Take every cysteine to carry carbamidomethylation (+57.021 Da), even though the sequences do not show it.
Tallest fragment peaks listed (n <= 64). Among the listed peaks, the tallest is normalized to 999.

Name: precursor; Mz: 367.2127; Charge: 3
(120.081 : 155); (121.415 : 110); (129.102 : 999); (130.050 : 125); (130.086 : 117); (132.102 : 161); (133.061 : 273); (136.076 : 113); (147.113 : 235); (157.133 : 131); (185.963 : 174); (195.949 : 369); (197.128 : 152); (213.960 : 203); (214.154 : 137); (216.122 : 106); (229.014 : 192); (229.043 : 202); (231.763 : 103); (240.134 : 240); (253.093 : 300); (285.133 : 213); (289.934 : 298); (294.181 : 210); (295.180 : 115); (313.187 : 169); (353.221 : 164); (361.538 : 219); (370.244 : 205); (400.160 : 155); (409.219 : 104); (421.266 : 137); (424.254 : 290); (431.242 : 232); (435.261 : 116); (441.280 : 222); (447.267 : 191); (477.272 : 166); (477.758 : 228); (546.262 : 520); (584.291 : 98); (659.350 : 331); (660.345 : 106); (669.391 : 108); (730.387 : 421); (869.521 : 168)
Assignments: 147.113 [y1 +K], 294.181 [y2 +F], 431.242 [y3 +H], 216.122 [y3(2+)], 546.262 [y4 +D], 659.350 [y5 +L], 730.387 [y6 +A], 370.244 [b3 +KQL], 441.280 [b4 +A], 669.391 [b6 +LD], 129.102 [y1-18], 130.086 [y1-17], 477.758 [y8-17(2+)], 240.134 [b2-17], 120.081 [b2-18(2+)], 353.221 [b3-17], 424.254 [b4-17], 361.538 [precursor-17(3+)], 253.093 [DH internal], 285.133 [HF internal], 313.187 [QLA internal], 400.160 [DHF internal]
Interpretation: KQLALDHFK
Probability correct: 0.99
Competing matches: none close
Calculated mass: 1098.6186 Da | Explained intensity: 60% | Protein: Atlastin-3 (ATL3, Q6DD88) | Location: 391-399 | Precursor neutral mass: 1098.616 Da

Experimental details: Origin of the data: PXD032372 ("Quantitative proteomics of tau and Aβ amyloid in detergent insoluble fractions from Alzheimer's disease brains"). Sample source (organism): Homo sapiens. Conditions of this sample: material: frontal cortex; clinical group: Alzheimer's disease. Protease: Lys-N. Note that the data were acquired on Orbitrap Eclipse with HCD fragmentation.